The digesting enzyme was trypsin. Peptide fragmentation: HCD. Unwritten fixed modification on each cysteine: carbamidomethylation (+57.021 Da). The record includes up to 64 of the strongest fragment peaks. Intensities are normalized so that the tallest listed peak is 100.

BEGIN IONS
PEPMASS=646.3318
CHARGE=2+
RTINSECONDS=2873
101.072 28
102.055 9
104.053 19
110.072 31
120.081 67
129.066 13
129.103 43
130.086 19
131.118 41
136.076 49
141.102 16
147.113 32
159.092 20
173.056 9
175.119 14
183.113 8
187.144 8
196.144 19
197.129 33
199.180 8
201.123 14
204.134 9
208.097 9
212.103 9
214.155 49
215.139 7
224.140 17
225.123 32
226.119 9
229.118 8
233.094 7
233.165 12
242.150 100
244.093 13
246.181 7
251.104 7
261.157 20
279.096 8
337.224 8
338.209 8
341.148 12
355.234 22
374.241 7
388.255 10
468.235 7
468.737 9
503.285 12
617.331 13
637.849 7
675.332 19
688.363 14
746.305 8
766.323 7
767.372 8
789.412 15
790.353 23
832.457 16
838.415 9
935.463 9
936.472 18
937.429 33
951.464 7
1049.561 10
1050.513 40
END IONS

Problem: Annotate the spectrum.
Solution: 147.113: y1 | 388.255: y3 | 503.285: y4 | 675.332: y6 | 790.353: y7 | 937.429: y8 | 1050.513: y9 | 242.150: b2 | 355.234: b3 | 617.331: b5 | 129.103: y1-H2O | 130.086: y1-NH3 | 224.140: b2-H2O | 225.123: b2-NH3 | 337.224: b3-H2O | 338.209: b3-NH3 | 214.155: a2 | 173.056: internal DG | 244.093: internal DQ | 101.072: Q immonium | 120.081: F immonium

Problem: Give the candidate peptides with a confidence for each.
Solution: IQLFDGDDQLK [99%]

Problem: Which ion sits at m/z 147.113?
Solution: Peak at m/z 147.113, assigned y1: the last residue (K), charge 1+.

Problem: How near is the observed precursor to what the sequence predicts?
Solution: +2.7 ppm, based on a calculated m/z of 646.3301.

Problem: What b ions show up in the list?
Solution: b2, b3 and b5.